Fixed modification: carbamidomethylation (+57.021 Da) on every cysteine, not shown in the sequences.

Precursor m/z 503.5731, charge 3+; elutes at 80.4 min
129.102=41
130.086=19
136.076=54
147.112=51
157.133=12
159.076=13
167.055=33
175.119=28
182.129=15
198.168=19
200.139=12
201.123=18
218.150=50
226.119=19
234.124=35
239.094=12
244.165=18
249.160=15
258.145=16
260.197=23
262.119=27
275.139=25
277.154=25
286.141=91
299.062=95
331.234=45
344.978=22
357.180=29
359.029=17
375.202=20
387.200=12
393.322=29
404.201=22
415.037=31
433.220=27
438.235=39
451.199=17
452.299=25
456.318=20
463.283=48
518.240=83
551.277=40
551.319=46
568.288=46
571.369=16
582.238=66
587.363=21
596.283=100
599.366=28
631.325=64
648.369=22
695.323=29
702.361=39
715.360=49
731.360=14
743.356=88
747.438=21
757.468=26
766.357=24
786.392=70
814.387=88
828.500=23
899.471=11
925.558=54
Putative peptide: REFYFAIMM(ox)ER
Est. probability: 0.95
Also possible: REFYFAIM(ox)MER - 0.05
The site of the modification is ambiguous.
Molecular formula: C68H101N17O18S2; Precursor error: +1.5 ppm; Cleavages seen: 7 of 10; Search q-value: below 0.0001; From protein: Succinate--CoA ligase [ADP-forming] subunit beta, mitochondrial (g.22201, A0A1B6FSU6); Protein positions: 151-161; Neutral mass: 1507.697 Da; Residues whose order the peaks leave open: R1-F3, M9-E10
Annotated peaks for the leading candidate:
136.076: imm. Y
175.119: y1
387.200: y3-CH4SO
433.220: b3
451.199: y3
518.240: y4-CH4SO
568.288: a4
582.238: y4
596.283: b4
631.325: y5-CH4SO
695.323: y5
702.361: y6-CH4SO
715.360: a5
743.356: b5
766.357: y6
786.392: a6
814.387: b6

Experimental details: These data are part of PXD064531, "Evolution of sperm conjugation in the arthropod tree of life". Conditions of this sample: organism: Cuerna striata; material: spermatostyles (pooled from several males); extract: SDS-PAGE gel slice, in-gel tryptic digest; fraction: gel slice 3. Protease for the digest: trypsin. For these measurements the instrument was Orbitrap Fusion Lumos.